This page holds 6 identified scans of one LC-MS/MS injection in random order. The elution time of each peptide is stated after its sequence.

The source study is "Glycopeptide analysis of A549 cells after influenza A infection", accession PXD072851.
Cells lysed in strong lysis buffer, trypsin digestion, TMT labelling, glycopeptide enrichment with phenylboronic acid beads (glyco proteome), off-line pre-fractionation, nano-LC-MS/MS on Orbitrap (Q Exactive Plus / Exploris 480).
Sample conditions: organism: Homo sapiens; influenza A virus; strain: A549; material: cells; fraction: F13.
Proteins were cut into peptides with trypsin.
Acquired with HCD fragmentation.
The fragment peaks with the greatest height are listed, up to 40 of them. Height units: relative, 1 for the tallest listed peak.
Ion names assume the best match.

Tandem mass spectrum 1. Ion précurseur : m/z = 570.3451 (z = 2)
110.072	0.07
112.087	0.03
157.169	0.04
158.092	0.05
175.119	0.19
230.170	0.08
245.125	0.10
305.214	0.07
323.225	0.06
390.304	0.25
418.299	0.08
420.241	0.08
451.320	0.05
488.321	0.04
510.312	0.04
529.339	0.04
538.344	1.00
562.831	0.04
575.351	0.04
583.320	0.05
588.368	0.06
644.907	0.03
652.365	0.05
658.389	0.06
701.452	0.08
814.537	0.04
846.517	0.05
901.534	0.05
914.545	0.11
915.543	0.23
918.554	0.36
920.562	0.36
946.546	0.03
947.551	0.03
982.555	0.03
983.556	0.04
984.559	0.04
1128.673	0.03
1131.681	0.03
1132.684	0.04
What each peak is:
175.119  y1
488.321  y4
575.351  y5
418.299  b1
652.365  b3
158.092  y1-NH3
245.125  y2-NH3
658.389  y6-CH4SO
588.368  b3-CH4SO
701.452  b4-CH4SO
814.537  b5-CH4SO
947.551  b6-H2O
390.304  a1
538.344  prec-CH4SO++
112.087  R-NH3 immonium
305.214  tag ion
Rank 1: [TMTpro]-IM[Oxidation]SLLSR
Posterior probability: 0.98
tR = 68.0 min

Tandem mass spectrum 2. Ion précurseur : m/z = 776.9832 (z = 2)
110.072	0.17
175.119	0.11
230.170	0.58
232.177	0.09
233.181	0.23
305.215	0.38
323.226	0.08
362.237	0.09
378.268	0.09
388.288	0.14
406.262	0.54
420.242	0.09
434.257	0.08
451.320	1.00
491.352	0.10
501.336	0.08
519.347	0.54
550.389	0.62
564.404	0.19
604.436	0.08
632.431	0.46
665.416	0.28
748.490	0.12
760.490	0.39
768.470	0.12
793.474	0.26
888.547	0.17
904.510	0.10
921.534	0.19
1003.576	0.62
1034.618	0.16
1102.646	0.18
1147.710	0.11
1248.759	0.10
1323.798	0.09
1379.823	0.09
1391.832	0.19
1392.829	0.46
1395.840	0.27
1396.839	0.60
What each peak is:
451.320  y1
550.389  y2
665.416  y3
793.474  y4
921.534  y5
1034.618  y6
1147.710  y7
406.262  b1
519.347  b2
632.431  b3
760.490  b4
888.547  b5
1003.576  b6
1102.646  b7
904.510  y5-NH3
501.336  b2-H2O
378.268  a1
491.352  a2
604.436  a3
768.470  prec-NH3++
305.215  tag ion
Rank 1: [TMTpro]-TLLQQDVK[TMTpro]
Posterior probability: 0.99
tR = 60.5 min

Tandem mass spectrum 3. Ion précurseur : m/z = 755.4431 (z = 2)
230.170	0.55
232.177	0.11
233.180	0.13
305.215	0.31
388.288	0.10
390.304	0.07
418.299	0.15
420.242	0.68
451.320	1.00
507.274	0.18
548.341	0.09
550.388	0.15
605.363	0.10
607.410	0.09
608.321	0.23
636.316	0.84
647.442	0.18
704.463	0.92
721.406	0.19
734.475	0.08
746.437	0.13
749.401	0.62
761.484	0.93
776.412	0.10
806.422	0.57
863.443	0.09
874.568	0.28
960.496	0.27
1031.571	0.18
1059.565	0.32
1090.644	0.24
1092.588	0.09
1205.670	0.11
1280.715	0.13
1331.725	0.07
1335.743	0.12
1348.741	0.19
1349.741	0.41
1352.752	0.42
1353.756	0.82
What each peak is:
451.320  y1
550.388  y2
607.410  y3
704.463  y4
761.484  y5
874.568  y6
1090.644  y8
420.242  b1
507.274  b2
636.316  b3
749.401  b4
806.422  b5
960.496  b7
1059.565  b8
608.321  a3
721.406  a4
1031.571  a8
746.437  prec-H2O++
305.215  tag ion
Rank 1: [TMTpro]-DSELGPGVK[TMTpro]
Posterior probability: 0.99
tR = 44.8 min

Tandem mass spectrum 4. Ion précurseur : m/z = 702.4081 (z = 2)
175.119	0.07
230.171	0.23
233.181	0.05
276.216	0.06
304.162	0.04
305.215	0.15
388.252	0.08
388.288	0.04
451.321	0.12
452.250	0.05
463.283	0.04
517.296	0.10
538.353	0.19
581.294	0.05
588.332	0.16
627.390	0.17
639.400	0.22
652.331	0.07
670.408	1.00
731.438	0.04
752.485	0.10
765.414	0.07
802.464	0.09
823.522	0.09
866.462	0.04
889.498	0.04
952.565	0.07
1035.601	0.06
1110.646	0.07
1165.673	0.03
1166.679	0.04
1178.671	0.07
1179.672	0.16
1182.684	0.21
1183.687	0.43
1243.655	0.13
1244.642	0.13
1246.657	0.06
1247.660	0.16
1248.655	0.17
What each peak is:
451.321  y1
538.353  y2
639.400  y3
752.485  y4
823.522  y5
952.565  y6
452.250  b1
581.294  b2
652.331  b3
765.414  b4
866.462  b5
517.296  b2-CH4SO
588.332  b3-CH4SO
802.464  b5-CH4SO
889.498  b6-CH4SO
670.408  prec-CH4SO++
305.215  tag ion
Rank 1: [TMTpro]-M[Oxidation]EALTSK[TMTpro]
Posterior probability: 0.99
tR = 34.0 min

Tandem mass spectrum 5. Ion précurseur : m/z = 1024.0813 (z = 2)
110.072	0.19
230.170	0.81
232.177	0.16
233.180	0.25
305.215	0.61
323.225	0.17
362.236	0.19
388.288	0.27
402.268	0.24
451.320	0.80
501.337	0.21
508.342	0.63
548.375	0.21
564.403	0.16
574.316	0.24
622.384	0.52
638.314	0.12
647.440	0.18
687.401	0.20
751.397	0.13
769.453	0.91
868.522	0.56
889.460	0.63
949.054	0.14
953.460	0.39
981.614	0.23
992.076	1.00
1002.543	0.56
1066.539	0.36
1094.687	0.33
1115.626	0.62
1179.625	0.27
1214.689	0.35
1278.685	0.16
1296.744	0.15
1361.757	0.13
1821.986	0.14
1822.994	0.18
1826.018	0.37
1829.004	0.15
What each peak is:
451.320  y1
508.342  y2
622.384  y3
769.453  y4
868.522  y5
981.614  y6
1094.687  y7
1296.744  y9
362.236  b1
638.314  b3
751.397  b4
953.460  b6
1066.539  b7
1179.625  b8
1278.685  b9
574.316  b3-CH4SO
687.401  b4-CH4SO
889.460  b6-CH4SO
1002.543  b7-CH4SO
1115.626  b8-CH4SO
1214.689  b9-CH4SO
1361.757  b10-CH4SO
992.076  prec-CH4SO++
305.215  tag ion
Rank 1: [TMTpro]-GM[Oxidation]ELSDLIVFNGK[TMTpro]
Posterior probability: 0.90
tR = 104.1 min

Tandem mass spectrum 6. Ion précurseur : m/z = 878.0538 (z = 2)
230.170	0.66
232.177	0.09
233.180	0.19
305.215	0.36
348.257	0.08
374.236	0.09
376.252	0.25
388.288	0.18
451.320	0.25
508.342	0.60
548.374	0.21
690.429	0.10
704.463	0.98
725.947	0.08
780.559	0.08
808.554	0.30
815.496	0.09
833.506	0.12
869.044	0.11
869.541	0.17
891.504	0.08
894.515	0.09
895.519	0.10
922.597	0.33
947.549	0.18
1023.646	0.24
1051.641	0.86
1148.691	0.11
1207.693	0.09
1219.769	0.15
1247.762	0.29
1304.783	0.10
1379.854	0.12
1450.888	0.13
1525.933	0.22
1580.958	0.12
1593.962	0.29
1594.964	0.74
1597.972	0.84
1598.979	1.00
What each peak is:
451.320  y1
508.342  y2
704.463  y4
833.506  y5
947.549  y6
1379.854  y7
690.429  y7++
376.252  b1
808.554  b2
922.597  b3
1051.641  b4
1148.691  b5
1247.762  b6
1304.783  b7
815.496  y5-H2O
348.257  a1
780.559  a2
1023.646  a4
1219.769  a6
869.044  prec-H2O++
869.541  prec-NH3++
305.215  tag ion
Rank 1: [TMTpro]-AK[TMTpro]NEPVGK[TMTpro]
Posterior probability: 0.99
tR = 26.8 min